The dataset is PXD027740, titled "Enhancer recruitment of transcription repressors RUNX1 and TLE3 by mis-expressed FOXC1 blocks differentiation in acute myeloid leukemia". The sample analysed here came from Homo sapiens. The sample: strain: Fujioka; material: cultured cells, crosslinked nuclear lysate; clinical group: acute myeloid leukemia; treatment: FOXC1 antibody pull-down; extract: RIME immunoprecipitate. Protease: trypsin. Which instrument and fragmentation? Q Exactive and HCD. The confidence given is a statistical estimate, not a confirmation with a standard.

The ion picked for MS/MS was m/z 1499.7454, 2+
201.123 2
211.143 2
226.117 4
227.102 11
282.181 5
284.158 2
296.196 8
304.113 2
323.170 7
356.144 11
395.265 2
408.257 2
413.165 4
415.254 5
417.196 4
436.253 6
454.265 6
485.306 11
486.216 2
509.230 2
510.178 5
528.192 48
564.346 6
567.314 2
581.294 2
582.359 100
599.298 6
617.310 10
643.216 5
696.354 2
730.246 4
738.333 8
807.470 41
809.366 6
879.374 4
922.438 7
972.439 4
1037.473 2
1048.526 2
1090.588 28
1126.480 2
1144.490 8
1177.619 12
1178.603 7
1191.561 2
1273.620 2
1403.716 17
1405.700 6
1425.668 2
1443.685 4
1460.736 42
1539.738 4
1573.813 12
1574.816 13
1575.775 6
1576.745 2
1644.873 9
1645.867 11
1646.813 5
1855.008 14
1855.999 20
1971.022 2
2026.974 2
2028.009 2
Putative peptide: LSLTSDPEEGDPLALGPESPGEPQPPQLK
Conf.: very strong
Formula: C131H208N32O48
Theoretical neutral mass: 2997.4819 Da
Intensity explained: 82%
Protein: FK506-binding protein 15 (FKBP15, Q5T1M5)
Species: Homo sapiens
Neutral mass: 2997.476 Da
Stretches of unproven order: L1-S2, L3-T4, S5-D6, P7-E9, G10-D11, P12-L13, P17-E18, P20-E22, P23-Q24, P26-K29
Interpreted peaks: y5 at 582.359, int(PEEGD) at 528.192, y14 at 1460.736, y7 at 807.470, y10 at 1090.588, y18 M+1 at 1855.999, y13 at 1403.716, y18 at 1855.008, y15 M+1 at 1574.816, y15 at 1573.813, y11 at 1177.619, int(PE) at 227.102, y16 M+1 at 1645.867, int(PEE) at 356.144, y4 at 485.306, b6 at 617.310, y16 at 1644.873, b11 at 1144.490, b3-H2O at 296.196, int(PQP) at 323.170, b6-H2O at 599.298, int(PPQL) at 436.253, int(PLA) at 282.181, b4 at 415.254, int(PQ) at 226.117, int(PEEG) at 413.165, int(LTSD) at 417.196, b9 at 972.439, b2 at 201.123, int(TSD) at 304.113, b7-H2O at 696.354, int(PGEPQ) at 509.230, b11-H2O at 1126.480, b14 at 1425.668, int(PL) at 211.143, int(PLAL) at 395.265